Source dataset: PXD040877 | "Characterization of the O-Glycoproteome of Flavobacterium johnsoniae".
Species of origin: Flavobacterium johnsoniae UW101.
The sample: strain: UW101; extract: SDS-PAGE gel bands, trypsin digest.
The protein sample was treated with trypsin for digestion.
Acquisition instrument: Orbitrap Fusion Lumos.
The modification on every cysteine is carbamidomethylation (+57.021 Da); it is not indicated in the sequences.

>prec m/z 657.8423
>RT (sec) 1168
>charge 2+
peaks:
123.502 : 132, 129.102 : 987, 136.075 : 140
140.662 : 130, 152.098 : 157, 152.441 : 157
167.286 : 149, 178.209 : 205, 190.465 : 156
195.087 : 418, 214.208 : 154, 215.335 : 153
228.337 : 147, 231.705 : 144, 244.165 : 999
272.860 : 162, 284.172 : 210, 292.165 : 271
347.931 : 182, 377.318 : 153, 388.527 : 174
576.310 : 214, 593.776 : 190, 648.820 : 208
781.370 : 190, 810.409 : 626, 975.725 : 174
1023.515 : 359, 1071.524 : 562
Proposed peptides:
1. YKNVSHENVPK [90%]
Chemical formula: C58H91N17O18
Theoretical neutral mass: 1313.6728 Da
Precursor error: -2.1 ppm
Share of listed intensity explained: 53%
Bond coverage: 4 of 10
Protein match: Hypothetical lipoprotein (Fjoh_0607, A5FMC1)
Position in protein: 165-175
Organism: Flavobacterium johnsoniae
Measured neutral mass: 1313.670 Da
Stretches of unproven order: N3-V4, S5-V9, P10-K11
Identified fragments: y1-H2O 129.102, Y immonium 136.075, y2 244.165, b2 292.165, y10++ 576.310, y7 810.409, y9 1023.515, b9 1071.524